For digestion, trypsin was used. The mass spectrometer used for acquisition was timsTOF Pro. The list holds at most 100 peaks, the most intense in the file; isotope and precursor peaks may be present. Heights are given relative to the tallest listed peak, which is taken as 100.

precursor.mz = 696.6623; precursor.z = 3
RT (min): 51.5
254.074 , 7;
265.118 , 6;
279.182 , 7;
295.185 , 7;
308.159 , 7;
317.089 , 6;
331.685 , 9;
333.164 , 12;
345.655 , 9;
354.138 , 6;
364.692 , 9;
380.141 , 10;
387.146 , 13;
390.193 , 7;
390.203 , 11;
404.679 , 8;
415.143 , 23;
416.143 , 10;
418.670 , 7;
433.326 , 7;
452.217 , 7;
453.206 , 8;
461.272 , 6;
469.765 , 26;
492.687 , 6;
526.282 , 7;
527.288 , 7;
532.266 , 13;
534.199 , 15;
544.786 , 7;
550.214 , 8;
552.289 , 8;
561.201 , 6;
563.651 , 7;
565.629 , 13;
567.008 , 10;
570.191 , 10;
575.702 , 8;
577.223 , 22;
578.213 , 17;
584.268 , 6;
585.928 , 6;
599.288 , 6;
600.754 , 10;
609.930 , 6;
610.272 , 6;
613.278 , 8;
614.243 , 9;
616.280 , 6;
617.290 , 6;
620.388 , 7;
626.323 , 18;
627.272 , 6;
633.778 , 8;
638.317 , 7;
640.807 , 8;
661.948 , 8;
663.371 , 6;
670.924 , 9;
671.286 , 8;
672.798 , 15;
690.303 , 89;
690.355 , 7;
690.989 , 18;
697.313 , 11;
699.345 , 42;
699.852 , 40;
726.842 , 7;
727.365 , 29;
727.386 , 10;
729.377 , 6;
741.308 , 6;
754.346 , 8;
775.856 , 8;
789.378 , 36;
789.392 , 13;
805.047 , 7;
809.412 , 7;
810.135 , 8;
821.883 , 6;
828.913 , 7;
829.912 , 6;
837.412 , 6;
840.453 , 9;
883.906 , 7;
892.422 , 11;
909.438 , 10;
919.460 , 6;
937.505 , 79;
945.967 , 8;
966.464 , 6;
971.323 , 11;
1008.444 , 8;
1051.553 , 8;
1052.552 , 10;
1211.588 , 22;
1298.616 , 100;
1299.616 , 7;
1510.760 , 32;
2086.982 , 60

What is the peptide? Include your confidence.
#1 (-17.03)-QSSEYLVSC(+57.02)NPLTHVNEK	99%

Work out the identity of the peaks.
1298.616 = y11, 937.505 = y8, 699.345 = y12 2+, 699.852 = y12 2+ isotope, 1510.760 = y13, 727.365 = y6, 415.143 = b4, 1211.588 = y10, 626.323 = y5, 690.989 = precursor-NH3 3+, 578.213 = b5, 390.203 = y3, 416.143 = b4 isotope, 380.141 = internal SEY, 1052.552 = y9 isotope, 840.453 = y7, 1051.553 = y9, 640.807 = y11-H2O 2+, 550.214 = a5, 526.282 = y9 2+, 1299.616 = y11 isotope, 828.913 = y14-NH3 2+, 837.412 = y14 2+

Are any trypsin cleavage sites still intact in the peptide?
Zero.

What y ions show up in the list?
y3, y5, y6, y7, y8, y9, y10, y11, y12, y13 and y14.